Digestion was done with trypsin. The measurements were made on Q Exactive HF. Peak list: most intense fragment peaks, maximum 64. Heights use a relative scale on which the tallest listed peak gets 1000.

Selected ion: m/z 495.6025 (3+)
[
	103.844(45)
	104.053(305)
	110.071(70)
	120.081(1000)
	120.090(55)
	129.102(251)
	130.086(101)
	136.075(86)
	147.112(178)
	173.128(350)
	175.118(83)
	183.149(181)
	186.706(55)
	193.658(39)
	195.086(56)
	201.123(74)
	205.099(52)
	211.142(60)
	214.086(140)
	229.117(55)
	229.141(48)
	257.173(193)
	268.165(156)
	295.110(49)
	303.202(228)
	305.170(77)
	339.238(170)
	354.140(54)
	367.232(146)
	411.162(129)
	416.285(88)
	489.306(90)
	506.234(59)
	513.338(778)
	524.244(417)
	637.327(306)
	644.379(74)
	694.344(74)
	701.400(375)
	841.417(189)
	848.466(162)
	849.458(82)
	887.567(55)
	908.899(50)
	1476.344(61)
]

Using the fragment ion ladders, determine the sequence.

Precursor: m/z 495.6025; charge: 3+; neutral mass: 1483.786 Da.

y ladder (C-terminus first), start = water + proton (19.018):
y1 147.112: +128.094 = K
y? 303.202: +156.090 = a gap consistent with R, or G + V
y? 416.285: +113.083 = L/I
y? 513.338: +97.053 = P
y? 644.379: +131.041 = M
y? 701.400: +57.021 = G
y? 848.466: +147.066 = F
Spacing between the final y ion and MH+: 636.33 = an unassigned stretch

The b-ion series, read from the N-terminus, with a start of 1.007 (one proton):
b? 354.140: +353.133 = an unassigned stretch
b? 411.162: +57.022 = G
b? 524.244: +113.082 = L/I
b? 637.327: +113.083 = L/I
b? 841.417: +204.090 = a gap consistent with F + G

These singly charged ions give only part of the sequence: [gap 353.133]GLLFGMPL[gap 156.090]K. I and L are not distinguished.

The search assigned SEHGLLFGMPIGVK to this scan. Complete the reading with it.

- SEH: calculated 353.134, observed 353.133
- GV: calculated 156.090, observed 156.090
Total: 1483.786 Da calculated, 1483.786 Da from the precursor.

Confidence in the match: 0.99
Fragment matches: 104.053 [imm(M)] | 110.071 [imm(H)] | 120.081 [imm(F)] | 129.102 [y(1)-18] | 130.086 [y(1)-17] | 147.112 [y(1)] | 183.149 [int(PI-28)] | 195.086 [int(HG)] | 211.142 [int(PI)] | 257.173 [y(5)^2+] | 268.165 [int(PIG)] | 303.202 [y(3)] | 354.140 [b(3)] | 367.232 [int(PIGV)] | 411.162 [b(4)] | 416.285 [y(4)] | 506.234 [b(5)-18] | 513.338 [y(5)] | 524.244 [b(5)] | 637.327 [b(6)] | 644.379 [y(6)] | 701.400 [y(7)] | 841.417 [b(8)] | 848.466 [y(8)]